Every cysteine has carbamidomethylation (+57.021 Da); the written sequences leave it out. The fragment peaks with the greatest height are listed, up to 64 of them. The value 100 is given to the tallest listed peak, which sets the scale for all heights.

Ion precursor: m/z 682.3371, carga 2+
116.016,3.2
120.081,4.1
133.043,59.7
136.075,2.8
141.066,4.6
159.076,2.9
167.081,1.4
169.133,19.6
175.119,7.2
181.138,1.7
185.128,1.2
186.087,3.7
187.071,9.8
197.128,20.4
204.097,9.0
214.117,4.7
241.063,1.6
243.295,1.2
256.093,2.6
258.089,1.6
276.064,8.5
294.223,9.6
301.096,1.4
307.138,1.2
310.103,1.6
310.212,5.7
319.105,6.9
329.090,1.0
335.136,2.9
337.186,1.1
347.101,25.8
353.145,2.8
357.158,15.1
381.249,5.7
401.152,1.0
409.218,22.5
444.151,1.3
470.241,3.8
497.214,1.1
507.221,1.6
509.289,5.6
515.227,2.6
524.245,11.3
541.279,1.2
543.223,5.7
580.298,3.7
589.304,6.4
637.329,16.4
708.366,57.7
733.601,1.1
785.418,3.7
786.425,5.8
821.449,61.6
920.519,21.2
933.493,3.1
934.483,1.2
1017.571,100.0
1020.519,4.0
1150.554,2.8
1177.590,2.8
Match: ADCPVIAIDSFR, 99%
PTMs: only the fixed ones | Molecular formula: C59H94N16O19S | Theoretical neutral mass: 1362.6602 Da | Precursor error: -0.4 ppm | Cleavages seen: 9 of 11
Ions assigned:
F immonium: 120.081
C(cam) immonium: 133.043
a2: 159.076
int. PV-CO: 169.133
y1: 175.119
int. IA: 185.128
b2: 187.071
int. PV: 197.128
int. CP: 258.089
int. DC: 276.064
int. PVI: 310.212
a3: 319.105
b3-H2O: 329.090
b3: 347.101
int. CPV: 357.158
int. PVIA: 381.249
y3: 409.218
b4: 444.151
int. CPVI: 470.241
y4-NH3: 507.221
y9^2+: 509.289
a5: 515.227
y4: 524.245
b5: 543.223
y10-H2O^2+: 580.298
y10^2+: 589.304
y5: 637.329
y6: 708.366
y7: 821.449
y8: 920.519
y9: 1017.571
y10: 1177.590

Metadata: Sample organism: Homo sapiens. Conditions of this sample: strain: HCA2-hTert; material: primary fibroblasts; genotype: ATG7 knockout; treatment: heavy SILAC labeling (13C6 Arg, 13C6 Lys); time: 2 days of labeling; medium: SILAC MEM with 15% dialyzed FBS; setting: confluent quiescent culture. Frag. method: HCD.